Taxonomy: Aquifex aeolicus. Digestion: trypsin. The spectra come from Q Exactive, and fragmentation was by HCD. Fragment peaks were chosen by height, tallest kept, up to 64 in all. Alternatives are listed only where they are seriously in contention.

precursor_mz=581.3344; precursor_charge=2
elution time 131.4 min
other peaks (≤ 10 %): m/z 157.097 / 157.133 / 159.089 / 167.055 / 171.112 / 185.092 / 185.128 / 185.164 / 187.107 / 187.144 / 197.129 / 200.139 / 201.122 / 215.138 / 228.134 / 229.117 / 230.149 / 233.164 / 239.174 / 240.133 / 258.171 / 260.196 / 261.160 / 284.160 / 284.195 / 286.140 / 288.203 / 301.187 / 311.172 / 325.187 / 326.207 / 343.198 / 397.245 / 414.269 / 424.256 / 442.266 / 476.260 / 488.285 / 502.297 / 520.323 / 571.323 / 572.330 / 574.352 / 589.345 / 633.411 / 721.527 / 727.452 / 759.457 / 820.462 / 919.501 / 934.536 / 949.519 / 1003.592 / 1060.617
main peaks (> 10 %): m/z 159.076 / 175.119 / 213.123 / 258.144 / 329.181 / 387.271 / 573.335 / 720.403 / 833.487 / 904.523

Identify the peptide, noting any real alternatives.
TGVALFADVLR
Estimated probability: 0.99

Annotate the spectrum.
175.119 y_1
288.203 y_2
387.271 y_3
502.297 y_4
573.335 y_5
720.403 y_6
833.487 y_7
904.523 y_8
1003.592 y_9
1060.617 y_10
159.076 b_2
258.144 b_3
329.181 b_4
442.266 b_5
240.133 b_3-H2O
311.172 b_4-H2O
424.256 b_5-H2O
571.323 b_6-H2O
230.149 a_3
301.187 a_4
414.269 a_5
572.330 precursor-H2O²⁺
157.097 GV internal
157.133 AL-CO internal
171.112 VA internal
185.128 AL internal
228.134 GVA internal
233.164 LF-CO internal
261.160 LF internal
284.195 VAL internal
286.140 ADV internal

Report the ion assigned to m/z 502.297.
For m/z 502.297, the assignment is y_4: the last 4 residues (DVLR), charge 1+.

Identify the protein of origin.
Outer membrane efflux protein (aq_699, O66918), residues 185 to 195.